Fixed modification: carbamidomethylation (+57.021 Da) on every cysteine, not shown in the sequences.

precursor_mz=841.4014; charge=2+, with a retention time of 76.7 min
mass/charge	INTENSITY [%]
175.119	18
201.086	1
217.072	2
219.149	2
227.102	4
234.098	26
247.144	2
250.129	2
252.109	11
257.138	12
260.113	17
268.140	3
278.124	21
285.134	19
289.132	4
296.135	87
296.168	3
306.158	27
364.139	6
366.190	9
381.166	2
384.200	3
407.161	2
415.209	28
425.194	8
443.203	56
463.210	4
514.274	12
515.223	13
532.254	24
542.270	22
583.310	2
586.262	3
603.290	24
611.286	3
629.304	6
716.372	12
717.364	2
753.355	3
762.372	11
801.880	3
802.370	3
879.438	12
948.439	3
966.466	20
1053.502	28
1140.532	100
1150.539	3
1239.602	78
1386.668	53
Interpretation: GTHFVSSSYIAPEMR
Confidence in the match: almost certain
Runners-up: none found
Chemical formula: C74H112N20O23S; Error: -2.8 ppm; Observed mass: 1680.788 Da; Residues the ladder does not order: G1-T2, P12-E13
Fragment assignments: 175.119 -> y1 | 219.149 -> int FV-CO | 227.102 -> int PE | 247.144 -> int FV | 257.138 -> int HF-CO | 268.140 -> a3 | 278.124 -> b3-H2O | 285.134 -> int HF | 289.132 -> y2-NH3 | 296.135 -> b3 | 306.158 -> y2 | 384.200 -> int HFV | 415.209 -> a4 | 425.194 -> b4-H2O | 443.203 -> b4 | 514.274 -> a5 | 515.223 -> y4-NH3 | 532.254 -> y4 | 542.270 -> b5 | 586.262 -> y5-NH3 | 603.290 -> y5 | 629.304 -> b6 | 716.372 -> y6 | 753.355 -> y13-H2O++ | 762.372 -> y13++ | 879.438 -> y7 | 966.466 -> y8 | 1053.502 -> y9 | 1140.532 -> y10 | 1239.602 -> y11 | 1386.668 -> y12

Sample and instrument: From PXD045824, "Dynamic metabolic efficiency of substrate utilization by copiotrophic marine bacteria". The study covers Alteromonas macleodii and Ruegeria pomeroyi DSS-3. Sample details: strain: DSS-3; material: cells; medium: acetate. Proteolytic enzyme: trypsin. Mass spectrometer used: Orbitrap Fusion.